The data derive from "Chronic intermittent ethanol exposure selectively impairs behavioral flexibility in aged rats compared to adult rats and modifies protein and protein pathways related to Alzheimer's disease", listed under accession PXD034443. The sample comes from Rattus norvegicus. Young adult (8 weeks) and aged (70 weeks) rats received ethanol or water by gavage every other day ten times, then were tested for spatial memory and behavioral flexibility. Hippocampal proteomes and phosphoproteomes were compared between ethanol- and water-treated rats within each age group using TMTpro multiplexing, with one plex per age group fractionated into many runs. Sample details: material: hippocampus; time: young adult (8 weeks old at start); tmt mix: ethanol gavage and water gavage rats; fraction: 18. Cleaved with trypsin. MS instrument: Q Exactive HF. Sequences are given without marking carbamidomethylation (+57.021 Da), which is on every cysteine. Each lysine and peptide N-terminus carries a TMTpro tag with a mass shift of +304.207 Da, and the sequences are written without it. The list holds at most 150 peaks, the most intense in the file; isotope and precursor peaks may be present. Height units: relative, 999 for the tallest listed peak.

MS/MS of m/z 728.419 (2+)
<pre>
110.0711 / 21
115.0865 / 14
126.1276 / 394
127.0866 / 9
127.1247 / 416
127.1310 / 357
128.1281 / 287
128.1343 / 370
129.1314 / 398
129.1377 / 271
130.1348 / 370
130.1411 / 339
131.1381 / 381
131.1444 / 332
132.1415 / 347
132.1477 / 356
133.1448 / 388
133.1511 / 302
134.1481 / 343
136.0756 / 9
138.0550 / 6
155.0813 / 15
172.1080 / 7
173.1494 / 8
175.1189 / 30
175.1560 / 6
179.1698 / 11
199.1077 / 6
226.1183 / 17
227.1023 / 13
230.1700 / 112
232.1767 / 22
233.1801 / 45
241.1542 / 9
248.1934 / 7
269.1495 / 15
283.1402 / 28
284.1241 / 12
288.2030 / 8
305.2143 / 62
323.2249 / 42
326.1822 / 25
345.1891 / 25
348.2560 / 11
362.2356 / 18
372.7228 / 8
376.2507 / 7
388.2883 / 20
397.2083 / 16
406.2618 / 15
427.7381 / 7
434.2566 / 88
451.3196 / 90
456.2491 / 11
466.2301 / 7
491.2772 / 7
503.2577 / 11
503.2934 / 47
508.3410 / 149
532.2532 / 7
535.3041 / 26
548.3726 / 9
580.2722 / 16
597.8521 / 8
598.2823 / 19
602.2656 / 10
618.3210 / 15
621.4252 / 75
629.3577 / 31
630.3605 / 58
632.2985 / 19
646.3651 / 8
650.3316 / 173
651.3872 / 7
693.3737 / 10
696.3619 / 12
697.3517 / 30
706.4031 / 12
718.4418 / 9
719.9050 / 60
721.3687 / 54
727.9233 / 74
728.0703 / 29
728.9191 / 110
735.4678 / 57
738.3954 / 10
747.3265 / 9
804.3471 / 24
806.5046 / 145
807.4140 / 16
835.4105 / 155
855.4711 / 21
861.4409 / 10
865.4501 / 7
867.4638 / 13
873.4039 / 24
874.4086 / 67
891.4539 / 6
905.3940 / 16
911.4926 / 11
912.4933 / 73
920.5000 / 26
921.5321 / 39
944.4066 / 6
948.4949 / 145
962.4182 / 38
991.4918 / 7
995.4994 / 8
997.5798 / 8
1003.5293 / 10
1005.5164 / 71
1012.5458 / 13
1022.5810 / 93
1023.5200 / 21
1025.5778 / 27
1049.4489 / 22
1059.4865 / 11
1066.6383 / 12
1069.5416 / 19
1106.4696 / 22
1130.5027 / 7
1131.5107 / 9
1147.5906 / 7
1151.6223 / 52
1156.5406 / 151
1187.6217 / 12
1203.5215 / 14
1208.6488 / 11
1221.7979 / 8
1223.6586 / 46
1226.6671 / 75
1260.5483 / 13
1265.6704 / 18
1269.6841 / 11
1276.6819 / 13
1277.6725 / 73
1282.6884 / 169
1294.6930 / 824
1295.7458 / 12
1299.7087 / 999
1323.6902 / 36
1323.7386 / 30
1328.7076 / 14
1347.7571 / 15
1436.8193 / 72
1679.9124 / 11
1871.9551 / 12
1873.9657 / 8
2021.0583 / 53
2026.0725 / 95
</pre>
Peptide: ETDANLGK (firm, 99%)
Mods: only the fixed ones | Formula: C50[13C]14H108N12[15N]4O21 | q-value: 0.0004 | Protein: Vesicle transport through interaction with t-SNAREs homolog 1A (Vti1a, Q9JI51) | Protein positions: 176-183 | Observed mass: 1454.823 Da
Peaks accounted for: 126.13 = reporter ion | 127.12 = reporter ion | 127.13 = reporter ion | 128.13 = reporter ion | 128.13 = reporter ion | 129.13 = reporter ion | 129.14 = reporter ion | 130.13 = reporter ion | 130.14 = reporter ion | 131.14 = reporter ion | 131.14 = reporter ion | 132.14 = reporter ion | 132.15 = reporter ion | 133.14 = reporter ion | 133.15 = reporter ion | 134.15 = reporter ion | 305.21 = cleaved tag | 406.26 = a1 | 434.26 = b1 | 451.32 = y1 | 508.34 = y2 | 535.30 = b2 | 621.43 = y3 | 650.33 = b3 | 693.37 = a4 | 718.44 = y4-NH3 | 719.91 = precursor-NH3(2+) | 721.37 = b4 | 735.47 = y4 | 806.50 = y5 | 807.41 = a5 | 835.41 = b5 | 920.50 = a6 | 921.53 = y6 | 948.49 = b6 | 1005.52 = b7 | 1022.58 = y7